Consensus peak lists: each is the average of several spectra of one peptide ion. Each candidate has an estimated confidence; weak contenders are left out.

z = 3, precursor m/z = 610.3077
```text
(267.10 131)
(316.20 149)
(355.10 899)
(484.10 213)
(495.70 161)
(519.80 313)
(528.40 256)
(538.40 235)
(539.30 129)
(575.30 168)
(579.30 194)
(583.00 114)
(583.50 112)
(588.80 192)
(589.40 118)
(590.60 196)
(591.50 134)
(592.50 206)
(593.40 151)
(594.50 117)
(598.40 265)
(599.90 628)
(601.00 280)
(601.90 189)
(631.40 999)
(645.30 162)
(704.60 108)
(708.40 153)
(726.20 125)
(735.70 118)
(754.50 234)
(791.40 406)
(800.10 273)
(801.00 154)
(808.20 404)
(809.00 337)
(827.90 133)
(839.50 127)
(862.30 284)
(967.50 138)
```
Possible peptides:
1. TLYM(+15.99)SGGIQAC(+57.02)PIVFR, probability 0.90
Monoisotopic mass: 1827.9012 Da
Explained intensity: 44%
From protein: Pyruvate dehydrogenase E1 component subunit beta, mitochondrial (pdb1, Q09171)
Position in protein: 135-150
Ion assignments:
| m/z | ion |
|---|---|
| 631.40 | y5 |
| 599.90 | b11²⁺ |
| 791.40 | y6 |
| 808.20 | y14²⁺ |
| 519.80 | b10²⁺ |
| 862.30 | y7 |
| 754.50 | b14²⁺ |
| 484.10 | b9²⁺ |
| 495.70 | y8²⁺ |
| 316.20 | y5²⁺ |
| 967.50 | b9 |
| 827.90 | b15²⁺ |
| 839.50 | b8 |
| 726.20 | b7 or y13²⁺ |

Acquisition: In terms of species, the sample is from Schizosaccharomyces pombe. The spectra were recorded with CID fragmentation. MS2 resolution: low (0.5 m/z tolerance).